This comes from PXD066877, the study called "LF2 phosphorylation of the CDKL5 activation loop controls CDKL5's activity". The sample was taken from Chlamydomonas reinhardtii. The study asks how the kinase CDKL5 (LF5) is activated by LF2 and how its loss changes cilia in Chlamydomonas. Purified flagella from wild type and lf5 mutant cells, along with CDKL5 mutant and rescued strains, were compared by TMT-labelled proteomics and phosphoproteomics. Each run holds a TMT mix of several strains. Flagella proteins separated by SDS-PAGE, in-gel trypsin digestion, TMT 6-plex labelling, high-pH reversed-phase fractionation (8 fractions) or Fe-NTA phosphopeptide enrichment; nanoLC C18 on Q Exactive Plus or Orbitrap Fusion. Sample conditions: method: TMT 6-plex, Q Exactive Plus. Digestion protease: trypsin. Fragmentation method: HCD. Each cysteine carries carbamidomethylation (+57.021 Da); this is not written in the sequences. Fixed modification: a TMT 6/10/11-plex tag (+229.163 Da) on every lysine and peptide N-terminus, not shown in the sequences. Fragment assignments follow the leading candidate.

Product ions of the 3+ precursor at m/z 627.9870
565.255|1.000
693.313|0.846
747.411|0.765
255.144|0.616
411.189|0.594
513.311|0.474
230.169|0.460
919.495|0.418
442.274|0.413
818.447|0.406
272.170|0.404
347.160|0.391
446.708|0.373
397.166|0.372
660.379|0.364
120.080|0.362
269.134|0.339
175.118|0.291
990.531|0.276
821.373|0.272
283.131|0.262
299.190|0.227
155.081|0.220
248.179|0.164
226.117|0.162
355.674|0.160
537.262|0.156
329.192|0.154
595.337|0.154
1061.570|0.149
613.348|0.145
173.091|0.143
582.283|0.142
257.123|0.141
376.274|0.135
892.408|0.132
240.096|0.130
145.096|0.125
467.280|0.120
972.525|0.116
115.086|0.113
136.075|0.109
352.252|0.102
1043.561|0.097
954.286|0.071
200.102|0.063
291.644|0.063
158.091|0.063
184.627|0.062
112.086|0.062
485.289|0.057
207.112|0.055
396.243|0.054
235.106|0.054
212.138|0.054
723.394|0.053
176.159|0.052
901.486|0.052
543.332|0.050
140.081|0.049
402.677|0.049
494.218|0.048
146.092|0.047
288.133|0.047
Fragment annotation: 175.12 [y1 +R], 272.17 [y2 +P], 442.27 [y4 +GL], 513.31 [y5 +A], 660.38 [y6 +F], 747.41 [y7 +S], 818.45 [y8 +A], 919.50 [y9 +T], 990.53 [y10 +A], 1061.57 [y11 +A], 397.17 [b1 +S[Phospho]], 494.22 [b2 +P], 565.26 [b3 +A], 693.31 [b4 +Q], 821.37 [b5 +Q], 892.41 [b6 +A], 158.09 [y1-NH3], 255.14 [y2-NH3], 901.49 [y9-H2O], 972.53 [y10-H2O], 1043.56 [y11-H2O], 396.24 [b2-H3PO4], 467.28 [b3-H3PO4], 595.34 [b4-H3PO4], 723.39 [b5-H3PO4], 537.26 [a3], 145.10 [int. AT-CO], 155.08 [int. AT-H2O], 173.09 [int. AT], 200.10 [int. AQ], 207.11 [int. SF-CO], 235.11 [int. SF], 257.12 [int. QQ], 112.09 [imm(R-NH3)], 120.08 [imm(F)], 230.17 [cleaved tag]
Ranked matches:
1. S[Phospho]PAQQAATASFAGLPR (prob. 0.99)
Precursor error: +2.3 ppm
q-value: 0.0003
Protein match: Uncharacterized protein (CHLRE_08g375050v5, A8IZF3)
Observed mass: 1880.939 Da